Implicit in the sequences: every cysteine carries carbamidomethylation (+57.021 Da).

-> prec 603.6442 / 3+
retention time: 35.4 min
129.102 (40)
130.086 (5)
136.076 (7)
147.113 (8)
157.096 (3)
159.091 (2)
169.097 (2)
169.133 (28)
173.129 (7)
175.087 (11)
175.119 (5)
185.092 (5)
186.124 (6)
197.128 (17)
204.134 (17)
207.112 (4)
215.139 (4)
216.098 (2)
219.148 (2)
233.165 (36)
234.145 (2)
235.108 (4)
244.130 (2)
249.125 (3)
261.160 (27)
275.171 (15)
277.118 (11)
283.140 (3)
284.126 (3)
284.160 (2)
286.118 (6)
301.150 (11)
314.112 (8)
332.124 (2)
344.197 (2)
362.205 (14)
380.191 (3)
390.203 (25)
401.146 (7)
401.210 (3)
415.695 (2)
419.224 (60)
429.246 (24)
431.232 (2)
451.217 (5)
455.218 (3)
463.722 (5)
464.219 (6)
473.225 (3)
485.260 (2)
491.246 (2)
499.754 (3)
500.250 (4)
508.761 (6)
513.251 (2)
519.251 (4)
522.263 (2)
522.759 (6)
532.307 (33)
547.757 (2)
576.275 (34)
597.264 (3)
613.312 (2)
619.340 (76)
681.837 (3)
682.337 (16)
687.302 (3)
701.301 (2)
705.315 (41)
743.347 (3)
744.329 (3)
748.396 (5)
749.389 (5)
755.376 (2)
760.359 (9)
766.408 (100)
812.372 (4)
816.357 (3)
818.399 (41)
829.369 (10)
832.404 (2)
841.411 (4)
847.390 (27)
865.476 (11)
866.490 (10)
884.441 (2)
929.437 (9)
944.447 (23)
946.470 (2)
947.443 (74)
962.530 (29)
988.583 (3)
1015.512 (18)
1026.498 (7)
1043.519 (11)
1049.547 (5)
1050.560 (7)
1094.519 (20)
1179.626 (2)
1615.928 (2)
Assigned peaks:
ion	m/z
y1-H2O	129.102
y1-NH3	130.086
y1	147.113
internal SP-CO	157.096
immonium W	159.091
b2-NH3	169.097
internal PV-CO	169.133
internal SP	185.092
b2	186.124
internal PV	197.128
y2	204.134
internal FS-CO	207.112
internal GSA	216.098
internal FS	235.108
internal DK	244.130
y3	275.171
b3-H2O	283.140
b3-NH3	284.126
internal SPV	284.160
b3	301.150
internal W[Oxidation]E-H2O	314.112
internal W[Oxidation]E	332.124
internal PVF	344.197
y4	362.205
y5-H2O	401.210
y5	419.224
b4	429.246
b8-H2O++	463.722
b9-H2O++	513.251
b9++	522.263
y6	532.307
b5-H2O	613.312
y7	619.340
y13-H2O++	681.837
y8-H2O	748.396
y8-NH3	749.389
b6	760.359
y8	766.408
y16-NH3++	832.404
b7	847.390
y9	865.476
b8	944.447
y10	962.530
b9-NH3	1026.498
b9	1043.519
Best match: KGDKW[Oxidation]ESPVFSIGSAGK
Match confidence: 75%

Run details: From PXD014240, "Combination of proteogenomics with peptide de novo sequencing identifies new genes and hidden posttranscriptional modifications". The specimen is from Sordaria macrospora. Proteins were cut into peptides with trypsin.